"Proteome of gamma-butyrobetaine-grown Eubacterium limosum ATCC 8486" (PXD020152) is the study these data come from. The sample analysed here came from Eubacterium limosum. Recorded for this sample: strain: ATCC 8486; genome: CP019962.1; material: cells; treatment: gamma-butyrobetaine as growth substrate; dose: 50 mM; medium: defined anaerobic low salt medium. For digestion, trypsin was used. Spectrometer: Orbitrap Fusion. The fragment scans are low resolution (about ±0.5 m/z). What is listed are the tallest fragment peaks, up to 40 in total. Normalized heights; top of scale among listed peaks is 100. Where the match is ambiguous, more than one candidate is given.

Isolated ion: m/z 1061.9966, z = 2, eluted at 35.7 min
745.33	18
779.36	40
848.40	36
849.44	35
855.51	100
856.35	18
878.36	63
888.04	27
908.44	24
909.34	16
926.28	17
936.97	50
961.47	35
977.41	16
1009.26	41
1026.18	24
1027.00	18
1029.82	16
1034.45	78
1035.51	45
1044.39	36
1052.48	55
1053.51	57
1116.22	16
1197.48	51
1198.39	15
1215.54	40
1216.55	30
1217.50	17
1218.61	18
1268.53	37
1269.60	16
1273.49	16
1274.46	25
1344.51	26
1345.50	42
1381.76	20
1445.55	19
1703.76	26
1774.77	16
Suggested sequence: YSYPAC(+57.02)LAYGVVGDTDIMK
Est. probability: 0.90
Mods: carbamidomethylation on C6; Chemical formula: C95H143N21O30S2; Mass error: +1.7 ppm; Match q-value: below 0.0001; Neutral mass: 2121.979 Da; Residues the ladder does not order: Y1-S2, P4-C6, G13-K19
Matched peaks: y(7) at 779.36 | y(16)(2+) at 855.51 | y(8) at 878.36 | b(8)-H2O at 908.44 | b(8)-H2O M+1 at 909.34 | b(8) at 926.28 | y(17)(2+) at 936.97 | y(9) at 977.41 | y(10) at 1034.45 | y(10) M+1 at 1035.51 | y(11) at 1197.48 | y(11) M+1 at 1198.39 | y(12) at 1268.53 | y(12) M+1 at 1269.60 | b(12) at 1344.51 | y(13) at 1381.76